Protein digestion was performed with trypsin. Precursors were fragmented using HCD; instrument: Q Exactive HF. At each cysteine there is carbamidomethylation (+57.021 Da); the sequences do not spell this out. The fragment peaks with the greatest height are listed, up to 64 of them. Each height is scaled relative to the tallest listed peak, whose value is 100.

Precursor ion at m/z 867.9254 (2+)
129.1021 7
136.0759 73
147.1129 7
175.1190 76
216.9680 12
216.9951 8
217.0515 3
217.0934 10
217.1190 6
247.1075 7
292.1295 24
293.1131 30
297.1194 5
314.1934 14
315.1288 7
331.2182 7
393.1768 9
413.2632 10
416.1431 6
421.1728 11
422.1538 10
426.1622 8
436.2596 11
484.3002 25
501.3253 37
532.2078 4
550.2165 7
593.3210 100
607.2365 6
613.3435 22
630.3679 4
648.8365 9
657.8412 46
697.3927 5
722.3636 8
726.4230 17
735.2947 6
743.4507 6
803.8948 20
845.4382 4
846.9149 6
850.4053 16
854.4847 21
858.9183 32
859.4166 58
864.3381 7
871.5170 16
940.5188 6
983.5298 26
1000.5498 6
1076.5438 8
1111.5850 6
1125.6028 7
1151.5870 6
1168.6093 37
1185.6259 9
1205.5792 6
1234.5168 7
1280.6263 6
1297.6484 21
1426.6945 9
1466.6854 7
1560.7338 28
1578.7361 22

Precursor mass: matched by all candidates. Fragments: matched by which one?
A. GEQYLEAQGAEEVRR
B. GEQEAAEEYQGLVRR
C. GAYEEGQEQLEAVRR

Select C (GAYEEGQEQLEAVRR). b and y ions that find a matching peak: 4 for A, 4 for B and 21 for C.

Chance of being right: 0.99
Marked peaks:
ion	m/z
imm. Y	136.0759
y(1)	175.1190
b(3)	292.1295
internal YE	293.1131
internal EGQ-18	297.1194
y(2)-17	314.1934
internal EGQ	315.1288
y(2)	331.2182
a(4)	393.1768
y(3)-17	413.2632
b(4)	421.1728
internal YEE	422.1538
y(7)^2+	436.2596
y(4)-17	484.3002
y(4)	501.3253
b(5)-18	532.2078
b(5)	550.2165
y(10)^2+	593.3210
b(6)	607.2365
y(5)-17	613.3435
y(5)	630.3679
y(11)-18^2+	648.8365
y(11)^2+	657.8412
y(12)^2+	722.3636
y(6)-17	726.4230
b(7)	735.2947
y(6)	743.4507
y(13)^2+	803.8948
y(7)-17	854.4847
prec-18^2+	858.9183
prec-17^2+	859.4166
b(8)	864.3381
y(7)	871.5170
y(8)-17	983.5298
y(8)	1000.5498
y(9)-17	1111.5850
y(10)-17	1168.6093
y(10)	1185.6259
b(11)	1234.5168
y(11)-17	1297.6484
y(12)-17	1426.6945
b(14)	1560.7338